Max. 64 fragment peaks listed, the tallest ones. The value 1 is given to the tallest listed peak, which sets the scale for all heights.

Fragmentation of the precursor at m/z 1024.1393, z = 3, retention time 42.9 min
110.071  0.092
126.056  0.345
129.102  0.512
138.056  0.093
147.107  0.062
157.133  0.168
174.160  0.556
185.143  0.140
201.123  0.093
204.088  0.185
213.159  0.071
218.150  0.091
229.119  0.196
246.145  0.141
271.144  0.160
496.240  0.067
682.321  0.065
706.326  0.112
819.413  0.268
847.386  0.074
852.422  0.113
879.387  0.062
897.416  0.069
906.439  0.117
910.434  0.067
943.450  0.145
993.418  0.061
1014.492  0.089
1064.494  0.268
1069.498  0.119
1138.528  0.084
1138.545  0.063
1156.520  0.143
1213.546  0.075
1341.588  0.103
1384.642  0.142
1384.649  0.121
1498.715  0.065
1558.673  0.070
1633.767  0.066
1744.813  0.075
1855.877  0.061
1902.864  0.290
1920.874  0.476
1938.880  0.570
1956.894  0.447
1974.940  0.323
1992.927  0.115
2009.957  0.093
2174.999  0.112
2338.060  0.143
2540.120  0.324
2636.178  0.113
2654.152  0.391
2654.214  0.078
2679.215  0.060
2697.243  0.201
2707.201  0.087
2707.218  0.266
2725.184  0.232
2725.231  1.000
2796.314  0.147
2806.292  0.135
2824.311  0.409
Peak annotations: 706.33 = b7, 819.41 = b8, 906.44 = b9, 1069.50 = b10, 1156.52 = b11, 1384.65 = b13, 1498.72 = b15, 2175.00 = b20, 2338.06 = b21, 2540.12 = b23, 2654.15 = b24, 2725.18 = b25, 2824.31 = b26, 229.12 = y2-H2O, 879.39 = y8-NH3, 1138.53 = b11-H2O, 1744.81 = b17-H2O, 2636.18 = b24-H2O, 2707.20 = b25-H2O, 2806.29 = b26-H2O, 110.07 = H immonium
Candidate: GPSQAQHISYSLDGGYTFQHYSDNAVLD
Match probability: 85%
Modified residues: none | Chemical formula: C135H192N36O47 | Theoretical neutral mass: 3069.3741 Da | Mass error: +7.2 ppm | Explained intensity: 29% | Precursor neutral mass: 3069.396 Da | Specificity: one end was not made by the enzyme

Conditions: Peptides were generated by digestion with trypsin.